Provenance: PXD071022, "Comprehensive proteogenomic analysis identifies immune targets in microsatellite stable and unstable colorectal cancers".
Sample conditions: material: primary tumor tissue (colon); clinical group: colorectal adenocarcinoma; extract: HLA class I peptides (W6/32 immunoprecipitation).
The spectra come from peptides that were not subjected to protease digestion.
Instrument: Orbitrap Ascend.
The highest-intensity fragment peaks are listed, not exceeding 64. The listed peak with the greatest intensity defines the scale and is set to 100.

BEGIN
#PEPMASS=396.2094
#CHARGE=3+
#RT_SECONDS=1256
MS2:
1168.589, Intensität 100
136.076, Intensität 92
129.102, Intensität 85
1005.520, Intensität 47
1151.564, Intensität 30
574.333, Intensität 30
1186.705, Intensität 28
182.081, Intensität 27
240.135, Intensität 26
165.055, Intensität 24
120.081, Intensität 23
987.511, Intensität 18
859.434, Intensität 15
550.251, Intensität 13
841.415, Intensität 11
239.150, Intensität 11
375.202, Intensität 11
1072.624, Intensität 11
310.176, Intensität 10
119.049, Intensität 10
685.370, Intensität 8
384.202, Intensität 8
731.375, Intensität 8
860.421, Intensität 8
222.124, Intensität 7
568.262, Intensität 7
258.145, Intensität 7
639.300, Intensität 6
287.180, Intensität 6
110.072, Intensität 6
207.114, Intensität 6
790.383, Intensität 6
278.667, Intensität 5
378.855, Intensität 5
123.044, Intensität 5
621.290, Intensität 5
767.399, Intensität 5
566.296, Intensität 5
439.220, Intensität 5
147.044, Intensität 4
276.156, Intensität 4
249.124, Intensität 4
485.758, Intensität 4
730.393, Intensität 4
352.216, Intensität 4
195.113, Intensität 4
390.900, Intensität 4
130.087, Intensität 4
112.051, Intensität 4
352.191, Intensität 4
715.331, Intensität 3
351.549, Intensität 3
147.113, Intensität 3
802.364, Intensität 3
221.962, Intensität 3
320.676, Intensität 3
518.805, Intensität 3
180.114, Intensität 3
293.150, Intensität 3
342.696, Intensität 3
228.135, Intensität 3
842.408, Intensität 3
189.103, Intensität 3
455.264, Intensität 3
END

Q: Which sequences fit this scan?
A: QKKSFEEKY
Reliability: almost certain

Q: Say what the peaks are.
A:
120.081: b2-H2O 2+
136.076: Imm-Y
182.081: y1
228.135: b4-NH3 2+
239.150: b2-H2O
240.135: b2-NH3
293.150: y2-NH3
310.176: y2
439.220: y3
455.264: b4-NH3
550.251: y4-H2O
568.262: y4
715.331: y5
730.393: b6-H2O
731.375: b6-NH3
802.364: y6
859.434: b7-H2O
860.421: b7-NH3

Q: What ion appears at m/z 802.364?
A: m/z 802.364, ion y6, the last 6 residues (SFEEKY), charge 1+.

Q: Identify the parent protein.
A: Serine-protein kinase ATM (ATM, Q13315), residues 2809 to 2817.

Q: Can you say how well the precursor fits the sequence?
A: Since the calculated m/z is 396.2083, the error works out to +2.8 ppm.